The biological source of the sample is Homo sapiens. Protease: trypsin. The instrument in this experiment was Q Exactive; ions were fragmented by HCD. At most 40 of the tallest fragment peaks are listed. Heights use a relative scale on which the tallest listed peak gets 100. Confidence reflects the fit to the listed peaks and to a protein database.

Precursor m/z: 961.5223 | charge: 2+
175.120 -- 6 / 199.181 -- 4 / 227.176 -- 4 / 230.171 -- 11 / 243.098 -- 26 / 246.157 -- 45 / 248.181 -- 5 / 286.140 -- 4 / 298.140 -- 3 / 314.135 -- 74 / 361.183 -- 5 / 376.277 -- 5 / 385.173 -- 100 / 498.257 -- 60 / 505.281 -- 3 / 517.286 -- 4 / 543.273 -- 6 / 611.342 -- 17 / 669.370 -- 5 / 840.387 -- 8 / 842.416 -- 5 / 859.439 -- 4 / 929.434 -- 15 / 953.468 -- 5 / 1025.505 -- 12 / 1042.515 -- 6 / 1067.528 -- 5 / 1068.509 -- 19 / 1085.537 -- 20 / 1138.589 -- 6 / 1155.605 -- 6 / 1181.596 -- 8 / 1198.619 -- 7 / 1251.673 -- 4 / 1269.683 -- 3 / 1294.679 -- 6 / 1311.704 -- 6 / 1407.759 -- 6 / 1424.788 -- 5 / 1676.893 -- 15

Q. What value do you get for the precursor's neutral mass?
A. Using (m/z − 1.00728) × 2, the mass is 1921.030 Da.

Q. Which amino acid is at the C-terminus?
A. R (arginine).

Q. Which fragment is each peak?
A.
* 175.120 = y1+
* 199.181 = int(LL-CO)
* 227.176 = int(LL)
* 243.098 = b2+
* 246.157 = y2+
* 286.140 = a3+
* 298.140 = int(PEA)
* 314.135 = b3+
* 361.183 = y3+
* 385.173 = b4+
* 498.257 = b5+
* 517.286 = y4+
* 543.273 = y10++
* 611.342 = b6+
* 842.416 = y8-NH3+
* 859.439 = y8+
* 1067.528 = y10-H2O+
* 1068.509 = y10-NH3+
* 1085.537 = y10+
* 1181.596 = y11-NH3+
* 1198.619 = y11+
* 1294.679 = y12-NH3+
* 1311.704 = y12+
* 1407.759 = y13-NH3+
* 1424.788 = y13+
* 1676.893 = b16+

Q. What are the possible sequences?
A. (ac)-AEAALLLLPEAAAERDAR (confidence 0.99)

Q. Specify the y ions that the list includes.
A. y1, y2, y3, y4, y8, y10, y11, y12 and y13.

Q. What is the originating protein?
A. Conserved oligomeric Golgi complex subunit 3 (COG3, Q96JB2), residues 2 to 19.

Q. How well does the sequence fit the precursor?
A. From the calculated m/z, 961.5207, an error of +1.6 ppm follows.